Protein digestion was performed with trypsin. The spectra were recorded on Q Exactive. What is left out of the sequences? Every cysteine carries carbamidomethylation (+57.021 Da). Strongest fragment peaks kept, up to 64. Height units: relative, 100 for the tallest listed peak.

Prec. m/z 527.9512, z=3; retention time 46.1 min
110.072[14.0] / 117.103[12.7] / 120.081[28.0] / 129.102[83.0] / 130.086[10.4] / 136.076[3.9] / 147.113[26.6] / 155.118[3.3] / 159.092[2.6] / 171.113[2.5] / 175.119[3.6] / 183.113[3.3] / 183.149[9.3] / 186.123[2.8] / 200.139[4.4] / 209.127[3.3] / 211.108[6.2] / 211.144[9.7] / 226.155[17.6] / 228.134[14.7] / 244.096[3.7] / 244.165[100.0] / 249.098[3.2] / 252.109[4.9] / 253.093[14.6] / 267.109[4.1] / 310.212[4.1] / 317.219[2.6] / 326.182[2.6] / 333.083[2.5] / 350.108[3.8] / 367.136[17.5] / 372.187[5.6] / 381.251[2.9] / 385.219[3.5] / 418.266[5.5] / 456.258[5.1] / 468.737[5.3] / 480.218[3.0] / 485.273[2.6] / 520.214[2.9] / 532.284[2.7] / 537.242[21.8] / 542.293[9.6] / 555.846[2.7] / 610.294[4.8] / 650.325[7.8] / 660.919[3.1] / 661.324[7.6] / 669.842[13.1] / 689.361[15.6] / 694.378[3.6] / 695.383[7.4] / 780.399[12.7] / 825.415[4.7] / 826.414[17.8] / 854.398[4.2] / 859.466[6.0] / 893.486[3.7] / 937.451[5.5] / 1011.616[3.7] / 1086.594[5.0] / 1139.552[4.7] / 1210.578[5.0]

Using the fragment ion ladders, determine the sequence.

Precursor: m/z 527.9512; charge: 3+; neutral mass: 1580.832 Da.

For the y series, read from the C-terminus and start from water plus a proton (19.018):
y1 147.113: +128.095 = K
y2 244.165: +97.052 = P
y 610.294: +366.129 = a gap, not read here
y 780.399: +170.105 = possibly A + V, or G + L/I
y 893.486: +113.087 = L/I
Spacing between the final y ion and MH+: 688.35 = a gap, not read here

The b ions, taken from the N-terminus, build up from a proton (1.007):
b2 200.139: +199.132 = possibly A + K
b4 372.187: +172.048 = possibly D + G
b5 485.273: +113.086 = L/I
b6 542.293: +57.020 = G
b7 689.361: +147.068 = F
b9 859.466: +170.105 = possibly A + V, or G + L/I
b11 1086.594: +227.128 = possibly A + R, or L/I + N, or Q + V

Joining the ladders at b 859.466 and y 780.399: 57.02 = G
Joining the ladders at b 859.466 and y 610.294: 113.09 = L/I
Joining the ladders at b 1086.594 and y 610.294: 114.04 = N
Joining the ladders at b 1086.594 and y 244.165: 252.09 = possibly D + H

The steps fix <199.132><172.048>LGFLGLN<252.09>PK, where a mass stands for residues that they leave open. Leu and Ile weigh the same, so both are written L.

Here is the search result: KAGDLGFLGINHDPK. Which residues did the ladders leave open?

The gap of 199.132 is KA, calculated 199.132.
The gap of 172.048 is GD, calculated 172.048.
The gap of 252.09 is HD, calculated 252.086.
The whole peptide comes to 1580.831 Da, against 1580.832 measured.

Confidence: 99%
Ion assignments: 147.113 y1, 244.165 y2, 610.294 y5, 780.399 y7, 893.486 y8, 200.139 b2, 372.187 b4, 485.273 b5, 542.293 b6, 689.361 b7, 859.466 b9, 1086.594 b11, 669.842 b13²⁺, 129.102 y1-H2O, 130.086 y1-NH3, 226.155 y2-H2O, 183.113 b2-NH3, 120.081 b3-H2O²⁺, 661.324 b13-NH3²⁺, 171.113 int(LG), 252.109 int(NH), 253.093 int(HD), 367.136 int(NHD), 480.218 int(INHD), 110.072 immonium H
Apparently also in the isolation window: VQMFETGIK, 2+, precursor 526.78. Ions: 228.134 b2, 317.219 y3, 418.266 y4, 694.378 y6, 825.415 y7